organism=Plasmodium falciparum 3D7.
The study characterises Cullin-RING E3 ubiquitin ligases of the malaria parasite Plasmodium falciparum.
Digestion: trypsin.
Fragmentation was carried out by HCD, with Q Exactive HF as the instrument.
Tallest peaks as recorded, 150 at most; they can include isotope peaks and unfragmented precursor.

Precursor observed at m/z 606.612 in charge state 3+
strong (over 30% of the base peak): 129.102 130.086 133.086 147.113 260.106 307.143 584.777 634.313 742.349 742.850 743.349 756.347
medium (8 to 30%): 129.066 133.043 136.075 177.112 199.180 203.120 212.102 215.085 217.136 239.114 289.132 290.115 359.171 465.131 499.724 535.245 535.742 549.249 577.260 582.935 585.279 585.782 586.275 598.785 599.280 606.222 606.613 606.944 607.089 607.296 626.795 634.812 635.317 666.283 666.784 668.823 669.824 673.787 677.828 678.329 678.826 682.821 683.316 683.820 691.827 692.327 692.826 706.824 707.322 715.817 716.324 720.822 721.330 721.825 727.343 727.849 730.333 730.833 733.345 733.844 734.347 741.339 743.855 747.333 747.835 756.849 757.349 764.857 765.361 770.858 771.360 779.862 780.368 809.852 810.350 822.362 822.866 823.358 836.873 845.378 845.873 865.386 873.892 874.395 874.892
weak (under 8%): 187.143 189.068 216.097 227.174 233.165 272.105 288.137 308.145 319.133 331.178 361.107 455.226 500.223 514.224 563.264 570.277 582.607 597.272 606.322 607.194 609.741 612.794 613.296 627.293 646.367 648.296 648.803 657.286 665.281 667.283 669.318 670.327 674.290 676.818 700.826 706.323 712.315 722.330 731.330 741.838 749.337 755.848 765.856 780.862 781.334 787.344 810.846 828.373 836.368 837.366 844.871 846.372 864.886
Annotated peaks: y1 +K = 147.113 | y2 +C[Carbamidomethyl] = 307.143 | y12^2 = 673.787 | y13^2 +L = 730.333 | y14^2 +V = 779.862 | y15^2 +M = 845.378 | y16^2 +G = 873.892 | y16^3 = 582.935 | b2 +AG = 129.066 | b3 +M = 260.106 | b4 +V = 359.171 | y1-H2O = 129.102 | y1-NH3 = 130.086 | y2-H2O = 289.132 | y2-NH3 = 290.115 | y12-NH3^2 = 665.281 | y13-H2O^2 = 721.330 | y14-H2O^2 = 770.858 | y15-NH3^2 = 836.873 | y16-H2O^2 = 864.886 | y16-NH3^2 = 865.386 | a4 = 331.178 | precursor^3 = 606.613 | internal GMV = 288.137 | Imm-C(cam) = 133.043 | y2 M+1 = 308.145 | precursor^3 M+1 = 606.944 | y12^2 M+1 = 674.290 | y13-H2O^2 M+1 = 721.825 | y13-H2O^2 M+2 = 722.330 | y13^2 M+1 = 730.833 | y13^2 M+2 = 731.330 | y14-H2O^2 M+1 = 771.360 | y14^2 M+1 = 780.368 | y15^2 M+1 = 845.873 | y15^2 M+2 = 846.372 | y16^2 M+1 = 874.395 | y16^2 M+2 = 874.892
Match: AGMVLNFAPSAVVSEC[Carbamidomethyl]K plus a calcium ion in place of two protons (+37.947 Da), site not determined
Confidence: 90%
Protein: Elongation factor 1-alpha (PF3D7_1357000, Q8I0P6)
Precursor neutral mass: 1816.814 Da